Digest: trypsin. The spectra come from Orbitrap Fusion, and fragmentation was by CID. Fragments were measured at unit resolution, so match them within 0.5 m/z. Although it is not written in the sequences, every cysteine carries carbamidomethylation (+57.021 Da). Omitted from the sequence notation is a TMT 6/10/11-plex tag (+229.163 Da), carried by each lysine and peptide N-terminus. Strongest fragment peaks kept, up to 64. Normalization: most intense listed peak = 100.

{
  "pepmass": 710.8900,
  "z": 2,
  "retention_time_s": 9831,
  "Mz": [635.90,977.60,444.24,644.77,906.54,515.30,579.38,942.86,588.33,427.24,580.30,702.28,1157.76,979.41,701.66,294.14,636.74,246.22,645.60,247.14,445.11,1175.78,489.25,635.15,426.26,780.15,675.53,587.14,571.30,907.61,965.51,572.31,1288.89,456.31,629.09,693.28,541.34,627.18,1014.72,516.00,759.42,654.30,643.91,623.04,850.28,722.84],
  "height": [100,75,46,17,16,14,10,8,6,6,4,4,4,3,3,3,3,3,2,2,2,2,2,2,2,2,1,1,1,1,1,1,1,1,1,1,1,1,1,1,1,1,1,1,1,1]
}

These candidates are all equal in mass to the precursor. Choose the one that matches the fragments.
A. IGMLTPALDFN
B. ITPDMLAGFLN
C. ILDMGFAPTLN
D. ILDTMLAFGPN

C
Matched b and y ion counts: 3 for A, 6 for B, 13 for C and 5 for D.

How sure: 99%
Ions assigned: 977.60 b7, 444.24 y4, 906.54 b6, 515.30 y5, 427.24 y4-NH3, 1157.76 b9-H2O, 246.22 y2, 445.11 y4 13C, 1175.78 b9, 907.61 b6 13C, 759.42 b5